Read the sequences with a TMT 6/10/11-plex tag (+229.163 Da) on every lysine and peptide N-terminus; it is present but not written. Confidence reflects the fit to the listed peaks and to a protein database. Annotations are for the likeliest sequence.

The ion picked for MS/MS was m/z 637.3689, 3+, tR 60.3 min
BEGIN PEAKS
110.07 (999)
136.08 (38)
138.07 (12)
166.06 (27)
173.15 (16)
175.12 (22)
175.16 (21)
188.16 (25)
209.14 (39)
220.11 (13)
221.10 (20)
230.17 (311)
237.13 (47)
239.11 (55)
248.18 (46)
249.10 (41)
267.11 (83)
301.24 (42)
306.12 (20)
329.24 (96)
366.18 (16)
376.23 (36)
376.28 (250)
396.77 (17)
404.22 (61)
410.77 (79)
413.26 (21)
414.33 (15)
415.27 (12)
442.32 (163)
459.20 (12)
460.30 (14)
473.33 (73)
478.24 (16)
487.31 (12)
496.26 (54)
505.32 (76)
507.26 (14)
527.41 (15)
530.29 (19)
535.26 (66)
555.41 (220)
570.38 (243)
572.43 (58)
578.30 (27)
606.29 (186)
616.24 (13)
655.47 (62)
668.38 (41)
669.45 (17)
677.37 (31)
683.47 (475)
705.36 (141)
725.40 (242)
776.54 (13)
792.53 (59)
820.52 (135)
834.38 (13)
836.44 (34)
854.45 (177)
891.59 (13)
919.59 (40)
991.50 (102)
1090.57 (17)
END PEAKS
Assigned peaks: 110.07: imm. H; 683.47: b4; 230.17: whole tag; 376.28: y1; 725.40: y4; 555.41: b3; 854.45: y5; 442.32: b2; 820.52: b5; 991.50: y6; 329.24: b1; 267.11: int. HE; 410.77: b5(2+); 505.32: y2; 655.47: a4; 792.53: a5; 239.11: int. HE-28; 496.26: y6(2+); 237.13: int. HV; 301.24: a1; 249.10: int. HE-18; 668.38: y3; 919.59: b6; 209.14: int. HV-28; 136.08: imm. Y; 836.44: y5-18; 1090.57: y7; 366.18: int. VHE; 414.33: a2; 527.41: a3; 460.30: b6(2+); 891.59: a6; 487.31: y2-18
Candidates, best first:
1. VLLQHVHEGYEK - confident
Calculated monoisotopic mass: 1909.0827 Da
Error: +1.1 ppm
Backbone bonds with an ion: 11 of 11
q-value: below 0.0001
Protein: E3 ubiquitin-protein ligase ARIH1 (ARIH1, Q9Y4X5)
Residues: 538-549
Protein's organism: Homo sapiens
Residues the ladder does not order: none

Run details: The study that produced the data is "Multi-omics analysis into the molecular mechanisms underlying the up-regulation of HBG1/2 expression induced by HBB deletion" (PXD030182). Biological source: Homo sapiens. The sample: strain: HUDEP2; material: cells; mixed conditions: wild type and HBB knockout. Proteins were cut into peptides with trypsin. Fragmentation by HCD; spectra measured on LTQ Orbitrap.